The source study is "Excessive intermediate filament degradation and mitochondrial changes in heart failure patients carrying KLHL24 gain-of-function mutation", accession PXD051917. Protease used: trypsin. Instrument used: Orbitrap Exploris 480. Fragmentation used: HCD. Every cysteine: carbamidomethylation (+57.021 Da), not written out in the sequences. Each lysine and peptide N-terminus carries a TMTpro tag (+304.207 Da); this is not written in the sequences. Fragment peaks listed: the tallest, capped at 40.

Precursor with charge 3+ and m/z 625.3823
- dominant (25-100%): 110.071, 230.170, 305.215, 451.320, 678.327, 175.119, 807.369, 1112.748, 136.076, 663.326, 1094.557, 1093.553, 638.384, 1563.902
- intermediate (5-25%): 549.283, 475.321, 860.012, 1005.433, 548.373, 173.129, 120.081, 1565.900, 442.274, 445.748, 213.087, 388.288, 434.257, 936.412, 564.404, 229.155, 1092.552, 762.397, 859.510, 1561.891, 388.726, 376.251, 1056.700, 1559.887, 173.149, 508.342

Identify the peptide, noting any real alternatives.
{"ENDVPLVVRPK": "98%"}

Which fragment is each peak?
whole tag (305.215), b1 (434.257), y1 (451.320), y2 (548.373), b3 (663.326), b4 (762.397), y7 (1112.748)